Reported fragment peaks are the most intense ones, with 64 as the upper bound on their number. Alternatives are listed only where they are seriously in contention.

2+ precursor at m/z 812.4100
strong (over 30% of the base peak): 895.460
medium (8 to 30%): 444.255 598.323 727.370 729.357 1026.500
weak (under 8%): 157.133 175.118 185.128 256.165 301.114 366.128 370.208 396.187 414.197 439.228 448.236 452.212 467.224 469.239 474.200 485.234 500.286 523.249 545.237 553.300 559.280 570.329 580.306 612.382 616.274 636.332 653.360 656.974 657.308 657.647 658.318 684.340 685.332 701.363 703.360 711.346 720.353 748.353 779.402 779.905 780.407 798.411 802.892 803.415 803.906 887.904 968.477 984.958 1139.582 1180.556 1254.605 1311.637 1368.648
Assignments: {"175.118": "y1", "444.255": "y4", "559.280": "y5", "727.370": "y7", "798.411": "y8", "895.460": "y9", "448.236": "y9++", "1026.500": "y10", "1139.582": "y11", "1254.605": "y12", "1311.637": "y13", "1368.648": "y14", "720.353": "y15++", "185.128": "b2", "256.165": "b3", "370.208": "b5", "485.234": "b6", "598.323": "b7", "729.357": "b8", "1180.556": "b13", "439.228": "y9-H2O++", "467.224": "b6-H2O", "580.306": "b7-H2O", "711.346": "b8-H2O", "157.133": "a2", "701.363": "a8", "301.114": "internal AGGD", "452.212": "internal PAPAD"}
Proposed peptide: ALAGGDLMPAPADPTAR (99%)
Mass error: -2.0 ppm | Matched intensity: 77% | Source protein: F-BAR domain only protein 1 (FCHO1, O14526) | Measured neutral mass: 1622.805 Da

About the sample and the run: The sample was sourced from Homo sapiens. Fragmentation method: HCD.